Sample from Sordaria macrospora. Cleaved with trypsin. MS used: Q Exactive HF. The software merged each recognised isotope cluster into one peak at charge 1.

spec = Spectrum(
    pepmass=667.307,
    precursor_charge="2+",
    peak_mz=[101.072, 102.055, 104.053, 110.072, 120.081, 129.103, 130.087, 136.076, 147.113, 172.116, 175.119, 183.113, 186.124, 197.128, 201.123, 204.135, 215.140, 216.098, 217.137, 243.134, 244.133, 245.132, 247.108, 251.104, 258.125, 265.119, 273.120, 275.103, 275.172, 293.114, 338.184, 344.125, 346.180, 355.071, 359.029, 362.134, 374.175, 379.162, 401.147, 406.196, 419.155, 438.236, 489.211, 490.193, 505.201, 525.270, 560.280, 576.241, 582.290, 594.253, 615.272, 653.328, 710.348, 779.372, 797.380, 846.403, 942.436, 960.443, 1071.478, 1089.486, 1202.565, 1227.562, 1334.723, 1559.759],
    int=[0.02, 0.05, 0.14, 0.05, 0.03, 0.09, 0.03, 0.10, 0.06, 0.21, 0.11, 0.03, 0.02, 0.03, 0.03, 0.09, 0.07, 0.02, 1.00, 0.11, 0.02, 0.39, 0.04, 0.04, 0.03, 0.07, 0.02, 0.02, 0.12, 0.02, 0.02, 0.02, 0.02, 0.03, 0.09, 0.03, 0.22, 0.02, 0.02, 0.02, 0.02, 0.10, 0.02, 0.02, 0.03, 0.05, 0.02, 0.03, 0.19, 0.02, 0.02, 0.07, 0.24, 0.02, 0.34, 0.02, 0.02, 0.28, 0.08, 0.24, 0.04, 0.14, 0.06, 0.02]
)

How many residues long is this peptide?
Number of residues: 13.

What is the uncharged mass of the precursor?
The value is 1332.599 Da, the product of (m/z − 1.00728) and 2.

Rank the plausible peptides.
MLEYSGAGSYAGK (prob. 99%)

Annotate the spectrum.
102.06 Imm-E; 104.05 Imm-M; 129.10 y1-H2O; 130.09 y1-NH3; 136.08 Imm-Y; 147.11 y1; 186.12 y2-H2O; 204.14 y2; 215.14 internal-LE-CO; 216.10 internal-SGA; 217.14 a2; 243.13 internal-LE; 245.13 b2; 251.10 internal-YS; 265.12 internal-EY-CO; 273.12 internal-SGAG; 275.10 internal-EY-H2O; 275.17 y3; 293.11 internal-EY; 346.18 a3; 374.18 b3; 379.16 internal-YSGA; 406.20 internal-LEY; 438.24 y4; 525.27 y5; 582.29 y6; 653.33 y7; 710.35 y8; 779.37 y9-H2O; 797.38 y9; 942.44 y10-H2O; 960.44 y10; 1071.48 y11-H2O; 1089.49 y11; 1202.57 y12